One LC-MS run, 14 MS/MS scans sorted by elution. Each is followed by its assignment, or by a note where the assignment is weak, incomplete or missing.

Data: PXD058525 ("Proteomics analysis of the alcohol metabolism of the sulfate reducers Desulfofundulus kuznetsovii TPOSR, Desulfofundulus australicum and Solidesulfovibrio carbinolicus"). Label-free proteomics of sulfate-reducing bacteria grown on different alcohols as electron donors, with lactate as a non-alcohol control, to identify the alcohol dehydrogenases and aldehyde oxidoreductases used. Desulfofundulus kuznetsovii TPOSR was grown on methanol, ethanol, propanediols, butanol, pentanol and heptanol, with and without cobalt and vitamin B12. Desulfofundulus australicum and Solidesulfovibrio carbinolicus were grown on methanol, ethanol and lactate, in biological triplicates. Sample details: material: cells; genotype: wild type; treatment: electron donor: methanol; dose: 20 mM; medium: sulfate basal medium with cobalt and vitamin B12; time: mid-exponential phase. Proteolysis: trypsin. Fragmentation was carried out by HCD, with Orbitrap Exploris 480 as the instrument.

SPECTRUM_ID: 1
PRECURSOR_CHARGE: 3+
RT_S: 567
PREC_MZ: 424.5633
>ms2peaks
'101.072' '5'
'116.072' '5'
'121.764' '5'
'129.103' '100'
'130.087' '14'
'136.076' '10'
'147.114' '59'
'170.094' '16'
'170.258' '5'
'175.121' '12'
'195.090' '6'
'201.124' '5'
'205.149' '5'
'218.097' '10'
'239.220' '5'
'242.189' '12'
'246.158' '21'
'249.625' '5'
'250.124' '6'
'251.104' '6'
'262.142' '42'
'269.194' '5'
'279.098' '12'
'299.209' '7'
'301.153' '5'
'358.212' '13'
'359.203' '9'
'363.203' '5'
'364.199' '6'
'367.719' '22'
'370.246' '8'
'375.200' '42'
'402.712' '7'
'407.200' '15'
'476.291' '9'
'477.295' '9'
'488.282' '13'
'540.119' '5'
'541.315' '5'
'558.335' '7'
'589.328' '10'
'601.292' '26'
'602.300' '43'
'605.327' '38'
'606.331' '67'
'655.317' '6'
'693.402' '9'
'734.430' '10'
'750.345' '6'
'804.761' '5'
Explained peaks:
y1 +R	175.121
y2 +A	246.158
y3 +E	375.200
y4 +I	488.282
b3 +KAV	299.209
b4 +A	370.246
b6 +NG	541.315
imm. Q	101.072
Sequences that fit:
- KAVANGQDIEAR 90%
Share of listed intensity explained: 15% | Bonds covered: 7 of 11 | Protein: L-threonine dehydrogenase (C3Y92_00550, A0A4P6HFU0) | Stretches of unproven order: K1-V3, N5-G6, Q7-D8

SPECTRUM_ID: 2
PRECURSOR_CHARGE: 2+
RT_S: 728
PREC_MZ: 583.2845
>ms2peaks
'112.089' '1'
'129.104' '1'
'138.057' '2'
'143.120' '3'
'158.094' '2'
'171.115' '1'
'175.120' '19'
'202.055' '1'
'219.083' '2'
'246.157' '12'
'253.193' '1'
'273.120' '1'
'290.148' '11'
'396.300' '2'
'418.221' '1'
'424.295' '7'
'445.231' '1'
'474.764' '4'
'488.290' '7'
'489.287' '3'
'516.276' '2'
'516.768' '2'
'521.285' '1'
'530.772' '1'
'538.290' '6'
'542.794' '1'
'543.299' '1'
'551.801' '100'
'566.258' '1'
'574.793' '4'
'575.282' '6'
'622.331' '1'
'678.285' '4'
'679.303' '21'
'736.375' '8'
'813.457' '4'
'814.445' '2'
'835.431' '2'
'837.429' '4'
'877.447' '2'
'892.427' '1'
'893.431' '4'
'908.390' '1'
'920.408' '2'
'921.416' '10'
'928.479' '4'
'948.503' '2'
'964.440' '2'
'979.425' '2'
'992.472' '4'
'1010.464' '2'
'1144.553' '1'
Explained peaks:
y1 +R	175.120
y2 +A	246.157
y4 +EL	488.290
b3 +QGS	273.120
b7	678.285
b9 +EL	920.408
a2	158.094
imm. R-NH3	112.089
Sequences that fit:
- QGSQGGYELAR 90%
Share of listed intensity explained: 16% | Bonds covered: 4 of 10 | Protein: Rrf2 family transcriptional regulator (C3Y92_12985, A0A4P6HPR5) | Stretches of unproven order: Q1-S3, Q4-Y7, E8-L9
Likely co-fragmented peptide: ESNTGGTFAQR (2+), giving y4 521.285, y5 622.331, y7 736.375, y8 837.429

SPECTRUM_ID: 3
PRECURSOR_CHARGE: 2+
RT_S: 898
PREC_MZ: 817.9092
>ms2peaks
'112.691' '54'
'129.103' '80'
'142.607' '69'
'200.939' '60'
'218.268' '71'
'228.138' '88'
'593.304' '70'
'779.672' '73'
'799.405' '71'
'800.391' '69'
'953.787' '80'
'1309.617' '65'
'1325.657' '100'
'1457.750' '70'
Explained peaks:
y5	593.304
b2 +LN	228.138
b12	1325.657
y1-H2O	129.103
Sequences that fit:
- LNVDENQKTPADYK 60%

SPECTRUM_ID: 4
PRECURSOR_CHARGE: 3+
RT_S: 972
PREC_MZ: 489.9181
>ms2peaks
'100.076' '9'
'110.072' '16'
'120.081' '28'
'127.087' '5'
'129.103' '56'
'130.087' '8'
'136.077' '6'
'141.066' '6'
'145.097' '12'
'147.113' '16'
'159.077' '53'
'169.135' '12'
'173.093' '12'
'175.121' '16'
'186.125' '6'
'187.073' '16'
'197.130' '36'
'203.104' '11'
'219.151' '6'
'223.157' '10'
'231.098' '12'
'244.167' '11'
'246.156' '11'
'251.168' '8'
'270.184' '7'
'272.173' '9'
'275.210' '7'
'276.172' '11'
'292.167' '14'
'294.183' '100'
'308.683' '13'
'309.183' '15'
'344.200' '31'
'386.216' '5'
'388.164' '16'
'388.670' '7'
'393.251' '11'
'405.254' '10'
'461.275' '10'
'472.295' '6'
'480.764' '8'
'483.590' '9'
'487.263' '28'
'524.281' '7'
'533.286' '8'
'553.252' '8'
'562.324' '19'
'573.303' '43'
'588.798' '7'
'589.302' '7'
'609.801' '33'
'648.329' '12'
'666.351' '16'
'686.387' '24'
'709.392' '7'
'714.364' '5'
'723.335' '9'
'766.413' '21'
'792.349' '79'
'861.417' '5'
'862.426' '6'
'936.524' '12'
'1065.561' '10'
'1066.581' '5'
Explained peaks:
y1 +K	147.113
y2 +K	275.210
y4 +GE	461.275
y5 +T	562.324
y6 +F	709.392
y7 +G	766.413
y9 +GL	936.524
y10 +E	1065.561
y10²⁺	533.286
y12²⁺ +TE	648.329
b2 +AT	173.093
y1-H2O	129.103
y1-NH3	130.087
y10-H2O²⁺	524.281
y11-H2O²⁺	588.798
a2	145.097
imm. F	120.081
y11-H2O²⁺ M+1	589.302
Sequences that fit:
- ATTEEGLGFTGEKK 99%
Share of listed intensity explained: 25% | Bonds covered: 9 of 13 | Protein: Bifunctional enzyme IspD/IspF (ispDF, A0A4P6HM09) | Stretches of unproven order: A1-T2, T3-E4, G6-L7, G11-E12

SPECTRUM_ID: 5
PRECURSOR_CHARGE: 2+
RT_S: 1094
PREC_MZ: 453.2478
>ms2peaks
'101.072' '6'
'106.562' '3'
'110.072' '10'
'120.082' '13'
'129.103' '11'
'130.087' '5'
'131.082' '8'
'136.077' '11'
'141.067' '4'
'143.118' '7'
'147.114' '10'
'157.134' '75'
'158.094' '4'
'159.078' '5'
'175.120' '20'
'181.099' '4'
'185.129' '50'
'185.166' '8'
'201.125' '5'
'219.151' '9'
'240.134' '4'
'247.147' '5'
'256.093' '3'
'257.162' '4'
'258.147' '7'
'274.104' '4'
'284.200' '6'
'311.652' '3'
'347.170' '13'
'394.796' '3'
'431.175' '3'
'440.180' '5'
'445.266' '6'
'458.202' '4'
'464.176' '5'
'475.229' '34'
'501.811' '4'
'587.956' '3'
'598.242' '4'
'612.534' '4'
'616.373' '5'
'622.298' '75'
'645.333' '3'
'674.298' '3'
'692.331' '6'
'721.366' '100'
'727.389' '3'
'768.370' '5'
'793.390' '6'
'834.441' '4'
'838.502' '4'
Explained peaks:
y1 +R	175.120
y3 +GD	347.170
y4 +Q	475.229
y5 +F	622.298
y5²⁺	311.652
y6 +V	721.366
b2 +AI	185.129
b3 +V	284.200
y1-NH3	158.094
y4-NH3	458.202
a2	157.134
int VF-CO	219.151
int VF	247.147
imm. Q	101.072
imm. F	120.082
Sequences that fit:
- AIVFQGDR 99%
Share of listed intensity explained: 69% | Bonds covered: 5 of 7 | Protein: Aldehyde:ferredoxin oxidoreductase (C3Y92_10930, A0A4P6HR19) | Stretches of unproven order: A1-I2, G6-D7

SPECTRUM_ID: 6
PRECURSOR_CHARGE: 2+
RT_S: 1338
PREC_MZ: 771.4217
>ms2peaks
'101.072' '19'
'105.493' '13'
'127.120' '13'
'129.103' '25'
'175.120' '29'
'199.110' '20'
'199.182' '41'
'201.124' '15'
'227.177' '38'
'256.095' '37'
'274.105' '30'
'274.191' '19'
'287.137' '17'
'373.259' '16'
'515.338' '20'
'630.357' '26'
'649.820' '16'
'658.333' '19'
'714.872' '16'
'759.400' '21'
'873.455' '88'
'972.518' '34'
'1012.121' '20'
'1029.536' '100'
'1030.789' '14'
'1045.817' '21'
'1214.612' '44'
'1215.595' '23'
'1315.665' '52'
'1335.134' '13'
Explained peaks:
y1 +R	175.120
y2 +V	274.191
y3 +V	373.259
y5 +AA	515.338
y6 +D	630.357
y7 +E	759.400
y8 +N	873.455
y9 +V	972.518
y10 +G	1029.536
y12 +GQ	1214.612
y13 +T	1315.665
y13²⁺	658.333
y14²⁺ +L	714.872
b2 +LL	227.177
y13-NH3²⁺	649.820
a2	199.182
int TGQ	287.137
imm. Q	101.072
Sequences that fit:
- LLTGQGVNEDAAVVR 99%
Share of listed intensity explained: 72% | Bonds covered: 12 of 14 | Protein: Selenide, water dikinase (selD, A0A4P6HK79) | Stretches of unproven order: G4-Q5

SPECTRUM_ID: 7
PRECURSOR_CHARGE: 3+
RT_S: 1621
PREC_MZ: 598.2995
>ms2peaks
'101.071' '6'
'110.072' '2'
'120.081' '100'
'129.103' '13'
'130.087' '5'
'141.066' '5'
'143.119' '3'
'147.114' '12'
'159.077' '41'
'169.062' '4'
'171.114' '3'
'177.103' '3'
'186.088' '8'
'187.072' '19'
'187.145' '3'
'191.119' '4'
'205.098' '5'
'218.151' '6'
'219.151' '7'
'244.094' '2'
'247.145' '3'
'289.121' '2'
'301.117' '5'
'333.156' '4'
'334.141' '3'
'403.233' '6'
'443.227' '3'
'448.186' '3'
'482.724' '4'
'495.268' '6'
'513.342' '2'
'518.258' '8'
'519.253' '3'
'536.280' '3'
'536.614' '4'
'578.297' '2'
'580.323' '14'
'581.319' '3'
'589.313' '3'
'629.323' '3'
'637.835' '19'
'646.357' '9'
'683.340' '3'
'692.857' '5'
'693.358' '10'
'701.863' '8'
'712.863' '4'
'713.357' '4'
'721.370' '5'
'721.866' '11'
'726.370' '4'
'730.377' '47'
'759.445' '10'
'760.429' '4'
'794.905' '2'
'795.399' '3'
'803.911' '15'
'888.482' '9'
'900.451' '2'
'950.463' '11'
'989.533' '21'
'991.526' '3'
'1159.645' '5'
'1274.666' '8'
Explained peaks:
y1 +K	147.114
y2 +A	218.151
y4 +NA	403.233
y5 +D	518.258
y6 +K	646.357
y7 +L	759.445
y8 +E	888.482
y9 +T	989.533
y9²⁺	495.268
y11 +GL	1159.645
y11²⁺	580.323
y12 +D	1274.666
y12²⁺	637.835
y13²⁺ +Q	701.863
y14²⁺ +G	730.377
y15²⁺ +F	803.911
y15³⁺	536.280
b2 +DA	187.072
b3 +F	334.141
y1-H2O	129.103
y1-NH3	130.087
y6-NH3	629.323
y13-H2O²⁺	692.857
y13-NH3²⁺	693.358
y14-H2O²⁺	721.370
y14-NH3²⁺	721.866
y15-H2O²⁺	794.905
y15-NH3²⁺	795.399
b2-H2O	169.062
a2	159.077
int GL-CO	143.119
int GL	171.114
int FG-CO	177.103
int GQ	186.088
int FG	205.098
int QD	244.094
int GQD	301.117
int FGQ	333.156
int FGQD	448.186
imm. Q	101.071
imm. F	120.081
y15³⁺ M+1	536.614
Sequences that fit:
- DAFGQDGLTELKDNAAK 99%
Share of listed intensity explained: 85% | Bonds covered: 13 of 16 | Protein: ABC transporter substrate-binding protein (C3Y92_03120, A0A4P6HHN4) | Stretches of unproven order: D1-A2, G7-L8, N14-A15

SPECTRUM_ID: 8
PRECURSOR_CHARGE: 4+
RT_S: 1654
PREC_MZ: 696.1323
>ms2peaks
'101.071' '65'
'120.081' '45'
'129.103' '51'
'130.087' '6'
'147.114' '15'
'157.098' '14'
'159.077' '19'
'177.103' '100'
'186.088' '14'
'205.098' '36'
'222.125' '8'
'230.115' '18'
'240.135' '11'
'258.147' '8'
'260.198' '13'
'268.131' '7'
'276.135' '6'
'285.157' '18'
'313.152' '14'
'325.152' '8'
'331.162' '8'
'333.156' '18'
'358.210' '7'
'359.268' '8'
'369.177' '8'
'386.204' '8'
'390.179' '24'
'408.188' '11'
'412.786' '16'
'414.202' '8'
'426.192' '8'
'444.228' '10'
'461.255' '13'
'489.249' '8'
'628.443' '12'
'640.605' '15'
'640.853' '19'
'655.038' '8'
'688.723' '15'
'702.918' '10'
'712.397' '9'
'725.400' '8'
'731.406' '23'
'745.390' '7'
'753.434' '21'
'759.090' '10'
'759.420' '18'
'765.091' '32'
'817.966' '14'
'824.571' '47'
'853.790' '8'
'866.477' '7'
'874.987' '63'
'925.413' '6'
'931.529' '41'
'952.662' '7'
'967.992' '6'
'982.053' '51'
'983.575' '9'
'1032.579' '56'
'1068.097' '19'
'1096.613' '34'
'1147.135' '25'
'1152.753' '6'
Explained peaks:
y1 +K	147.114
y2 +I	260.198
y3 +V	359.268
y6 +GLV	628.443
y8 +PV	824.571
y8²⁺	412.786
y9 +K	952.662
y11 +AE	1152.753
y13²⁺ +HD	702.918
y15²⁺ +ET	817.966
y16²⁺ +N	874.987
y17²⁺ +I	931.529
y18²⁺ +T	982.053
y18³⁺	655.038
y19²⁺ +T	1032.579
y19³⁺	688.723
y20²⁺ +A	1068.097
y20³⁺	712.397
y21²⁺ +G	1096.613
y21³⁺	731.406
y22²⁺ +T	1147.135
y22³⁺	765.091
b2 +GF	205.098
b3 +Q	333.156
b4 +G	390.179
b5 +V	489.249
y1-H2O	129.103
y1-NH3	130.087
y16-NH3²⁺	866.477
a2	177.103
a5	461.255
int GV	157.098
int TG	159.077
int QG	186.088
int TGA	230.115
int EK-H2O	240.135
int EK	258.147
int FQ	276.135
int QGV	285.157
int TGAT	331.162
int QGVT	386.204
imm. Q	101.071
imm. F	120.081
Sequences that fit:
- GFQGVTGATTINETHDAEKPVGLVVIK 99%
Share of listed intensity explained: 83% | Bonds covered: 19 of 26 | Protein: Branched-chain amino acid ABC transporter substrate-binding protein (C3Y92_17500, A0A4P6HNV8) | Stretches of unproven order: G1-F2, E13-T14, H15-D16, A17-E18, P20-V21, G22-V24

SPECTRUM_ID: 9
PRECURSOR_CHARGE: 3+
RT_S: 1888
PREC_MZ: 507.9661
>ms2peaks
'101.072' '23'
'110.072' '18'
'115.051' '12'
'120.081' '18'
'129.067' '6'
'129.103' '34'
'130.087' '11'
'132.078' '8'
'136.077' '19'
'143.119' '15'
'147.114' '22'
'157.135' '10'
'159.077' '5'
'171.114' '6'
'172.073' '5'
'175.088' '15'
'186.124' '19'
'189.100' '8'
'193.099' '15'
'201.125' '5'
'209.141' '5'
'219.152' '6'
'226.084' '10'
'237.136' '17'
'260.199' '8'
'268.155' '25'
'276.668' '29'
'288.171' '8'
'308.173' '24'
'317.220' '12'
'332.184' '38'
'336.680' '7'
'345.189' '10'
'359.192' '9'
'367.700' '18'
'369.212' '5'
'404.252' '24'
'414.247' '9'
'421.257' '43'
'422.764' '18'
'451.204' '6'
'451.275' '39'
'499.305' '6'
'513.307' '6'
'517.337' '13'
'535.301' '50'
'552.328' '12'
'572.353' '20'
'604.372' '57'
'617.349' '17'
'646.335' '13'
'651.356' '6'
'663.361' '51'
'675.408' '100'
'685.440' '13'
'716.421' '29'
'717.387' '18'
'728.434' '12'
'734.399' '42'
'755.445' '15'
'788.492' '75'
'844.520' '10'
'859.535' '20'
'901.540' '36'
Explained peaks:
y1 +K	147.114
y2 +L	260.199
y3 +G	317.220
y4 +S	404.252
y5 +I	517.337
y6 +S	604.372
y7 +A	675.408
y8 +L	788.492
y9 +A	859.535
b2 +HV	237.136
b3 +A	308.173
b4 +L	421.257
b5 +N	535.301
b5²⁺	268.155
b6 +Q	663.361
b6²⁺	332.184
b7 +A	734.399
b7²⁺	367.700
y1-H2O	129.103
y1-NH3	130.087
b6-NH3	646.335
b7-NH3²⁺	359.192
a2	209.141
int VA-CO	143.119
int AS	159.077
int VA	171.114
int SI	201.125
imm. Q	101.072
imm. H	110.072
Sequences that fit:
- HVALNQALASISGLK 99%
Share of listed intensity explained: 62% | Bonds covered: 13 of 14 | Protein: diguanylate cyclase (C3Y92_04335, A0A4P6HKS7) | Stretches of unproven order: H1-V2

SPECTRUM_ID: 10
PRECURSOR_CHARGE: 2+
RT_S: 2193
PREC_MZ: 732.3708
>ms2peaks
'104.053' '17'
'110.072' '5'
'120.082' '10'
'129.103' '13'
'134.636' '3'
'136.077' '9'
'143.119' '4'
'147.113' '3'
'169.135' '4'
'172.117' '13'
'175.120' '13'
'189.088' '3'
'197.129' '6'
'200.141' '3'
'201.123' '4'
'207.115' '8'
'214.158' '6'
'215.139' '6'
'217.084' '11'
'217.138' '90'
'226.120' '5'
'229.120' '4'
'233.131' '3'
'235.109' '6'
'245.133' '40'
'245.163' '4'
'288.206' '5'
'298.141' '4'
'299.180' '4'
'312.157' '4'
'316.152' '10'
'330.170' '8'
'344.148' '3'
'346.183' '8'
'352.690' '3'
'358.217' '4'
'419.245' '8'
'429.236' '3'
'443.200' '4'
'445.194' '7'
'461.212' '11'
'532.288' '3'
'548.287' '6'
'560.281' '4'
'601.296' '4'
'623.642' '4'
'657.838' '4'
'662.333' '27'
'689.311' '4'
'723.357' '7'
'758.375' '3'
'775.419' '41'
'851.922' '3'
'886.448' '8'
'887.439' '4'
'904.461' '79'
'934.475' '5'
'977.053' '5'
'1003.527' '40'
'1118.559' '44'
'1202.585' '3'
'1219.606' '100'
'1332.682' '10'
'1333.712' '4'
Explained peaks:
y1 +R	175.120
y2 +L	288.206
y3 +M	419.245
y4 +E	548.287
y5 +N	662.333
y6 +L	775.419
y7 +E	904.461
y8 +V	1003.527
y9 +D	1118.559
y10 +T	1219.606
y11 +L	1332.682
b2 +ML	245.133
b3 +T	346.183
b4 +D	461.212
b5 +V	560.281
b6 +E	689.311
y7-H2O	886.448
y7-NH3	887.439
y10-NH3	1202.585
y10-H2O²⁺	601.296
y11-H2O²⁺	657.838
b4-H2O	443.200
a2	217.138
prec-H2O²⁺	723.357
int TD-CO	189.088
int LT-H2O	197.129
int VE-CO	201.123
int LT	215.139
int TD	217.084
int VE	229.120
int TDV-H2O	298.141
int LTD-H2O	312.157
int TDV	316.152
int LTD	330.170
int DVE	344.148
int LTDV	429.236
int TDVE	445.194
imm. M	104.053
Sequences that fit:
- MLTDVELNEMLR 99%
Share of listed intensity explained: 83% | Bonds covered: 11 of 11 | Protein: indole-3-glycerol-phosphate synthase (C3Y92_17765, A0A4V0YR91) | Stretches of unproven order: none

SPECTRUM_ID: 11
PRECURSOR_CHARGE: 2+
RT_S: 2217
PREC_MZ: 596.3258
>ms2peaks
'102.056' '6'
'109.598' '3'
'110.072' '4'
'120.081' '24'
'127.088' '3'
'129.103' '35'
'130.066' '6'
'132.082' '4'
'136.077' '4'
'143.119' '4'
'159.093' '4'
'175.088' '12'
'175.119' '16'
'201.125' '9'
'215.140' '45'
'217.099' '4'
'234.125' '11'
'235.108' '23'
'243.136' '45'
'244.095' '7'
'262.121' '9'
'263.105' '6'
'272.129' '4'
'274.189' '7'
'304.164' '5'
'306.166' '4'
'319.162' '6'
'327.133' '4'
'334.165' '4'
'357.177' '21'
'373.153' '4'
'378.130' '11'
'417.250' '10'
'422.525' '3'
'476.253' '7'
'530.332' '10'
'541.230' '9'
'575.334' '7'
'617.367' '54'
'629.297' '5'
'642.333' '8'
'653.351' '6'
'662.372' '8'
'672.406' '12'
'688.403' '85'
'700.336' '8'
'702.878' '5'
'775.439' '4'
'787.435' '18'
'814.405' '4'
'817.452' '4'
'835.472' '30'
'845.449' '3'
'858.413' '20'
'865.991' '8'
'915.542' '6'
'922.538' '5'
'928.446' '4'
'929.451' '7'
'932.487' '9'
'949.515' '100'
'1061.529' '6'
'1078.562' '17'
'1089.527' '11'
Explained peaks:
y1 +R	175.119
y2 +E	304.164
y3 +L	417.250
y4 +L	530.332
y5 +S	617.367
y6 +A	688.403
y7 +F	835.472
y8 +N	949.515
y9 +E	1078.562
b2 +LE	243.136
b3 +N	357.177
y7-H2O	817.452
y8-NH3	932.487
y9-NH3	1061.529
a2	215.140
int SL	201.125
int NF-CO	234.125
int EN	244.095
int NF	262.121
imm. E	102.056
imm. F	120.081
Sequences that fit:
- LENFASLLER 99%
Share of listed intensity explained: 62% | Bonds covered: 9 of 9 | Protein: Uncharacterized protein (C3Y92_01920, A0A4P6HG84) | Stretches of unproven order: none
Likely co-fragmented peptide: DFDIAYFDGK (2+), giving b2 263.105, y3 319.162, b3 378.130, y5 629.297, y6 700.336, y8 928.446

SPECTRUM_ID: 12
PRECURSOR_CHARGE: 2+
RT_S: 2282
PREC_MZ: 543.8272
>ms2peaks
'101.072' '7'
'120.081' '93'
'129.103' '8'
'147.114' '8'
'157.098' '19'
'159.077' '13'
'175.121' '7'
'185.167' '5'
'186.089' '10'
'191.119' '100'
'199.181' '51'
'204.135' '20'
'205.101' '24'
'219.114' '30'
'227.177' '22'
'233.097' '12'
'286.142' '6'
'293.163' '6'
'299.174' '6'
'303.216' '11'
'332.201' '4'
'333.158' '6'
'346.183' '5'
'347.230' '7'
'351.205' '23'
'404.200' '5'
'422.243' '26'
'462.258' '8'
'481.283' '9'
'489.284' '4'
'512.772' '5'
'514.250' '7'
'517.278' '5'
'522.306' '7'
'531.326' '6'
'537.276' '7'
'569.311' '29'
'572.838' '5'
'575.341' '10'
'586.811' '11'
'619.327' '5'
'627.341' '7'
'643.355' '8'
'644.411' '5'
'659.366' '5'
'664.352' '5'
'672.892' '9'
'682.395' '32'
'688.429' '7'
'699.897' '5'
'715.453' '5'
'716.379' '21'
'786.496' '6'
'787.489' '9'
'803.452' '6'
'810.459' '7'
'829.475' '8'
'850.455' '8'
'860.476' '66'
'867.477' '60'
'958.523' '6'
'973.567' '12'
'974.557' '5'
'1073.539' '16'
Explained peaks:
y1 +K	147.114
y3 +LS	347.230
y4 +D	462.258
y5 +L	575.341
y6 +I	688.429
y7 +D	803.452
y8 +G	860.476
y9 +L	973.567
b2 +LL	227.177
y1-H2O	129.103
a2	199.181
int LGD	286.142
Sequences that fit:
- LLGDILDLSK 99%
Share of listed intensity explained: 22% | Bonds covered: 8 of 9 | Protein: histidine kinase (C3Y92_16535, A0A4V0YR68) | Stretches of unproven order: L8-S9
Likely co-fragmented peptide: AFGQLFAFGK (2+), giving y2 204.135, b2 219.114, y3 351.205, y4 422.243, b5 517.278, y5 569.311, b6 664.352, y6 682.395, y7 810.459, y8 867.477

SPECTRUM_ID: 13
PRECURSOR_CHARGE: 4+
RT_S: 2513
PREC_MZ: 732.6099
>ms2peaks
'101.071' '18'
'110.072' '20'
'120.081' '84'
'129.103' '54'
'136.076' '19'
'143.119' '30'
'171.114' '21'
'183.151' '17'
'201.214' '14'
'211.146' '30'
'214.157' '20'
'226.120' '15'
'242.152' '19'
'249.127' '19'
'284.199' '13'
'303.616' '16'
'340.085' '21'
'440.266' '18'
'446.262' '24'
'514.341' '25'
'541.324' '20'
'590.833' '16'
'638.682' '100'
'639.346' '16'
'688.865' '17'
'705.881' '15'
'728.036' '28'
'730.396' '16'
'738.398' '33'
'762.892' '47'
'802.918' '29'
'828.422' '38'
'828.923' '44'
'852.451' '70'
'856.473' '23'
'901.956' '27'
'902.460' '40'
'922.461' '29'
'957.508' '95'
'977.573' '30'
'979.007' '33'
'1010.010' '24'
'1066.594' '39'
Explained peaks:
y3 +HKR	440.266
y4 +T	541.324
y7 +SEV	856.473
y9 +PL	1066.594
y10²⁺ +N	590.833
y13²⁺ +DQT	762.892
y14²⁺ +M	828.422
y15²⁺ +F	901.956
a2	249.127
imm. Q	101.071
imm. H	110.072
imm. F	120.081
y14²⁺ M+1	828.923
y15²⁺ M+1	902.460
Sequences that fit:
- EFFGTSQLSQFMDQTNPLSEVTHKR 90%
Share of listed intensity explained: 34% | Bonds covered: 8 of 24 | Protein: DNA-directed RNA polymerase subunit beta (rpoB, A0A4P6HLU9) | Stretches of unproven order: E1-Q10, D13-T15, P17-L18, S19-V21, H23-R25

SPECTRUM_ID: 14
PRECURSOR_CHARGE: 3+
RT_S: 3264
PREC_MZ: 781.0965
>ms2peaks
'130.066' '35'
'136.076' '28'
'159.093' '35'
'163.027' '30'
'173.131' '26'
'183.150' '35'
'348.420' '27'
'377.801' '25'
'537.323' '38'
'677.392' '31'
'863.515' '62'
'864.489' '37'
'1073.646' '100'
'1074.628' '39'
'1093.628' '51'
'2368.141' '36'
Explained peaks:
y5	677.392
y7 +SV	863.515
y9 +PI	1073.646
y9²⁺	537.323
a2	173.131
imm. W	159.093
Sequences that fit:
- VTPVNNLDWTQPISVIEFLR 60%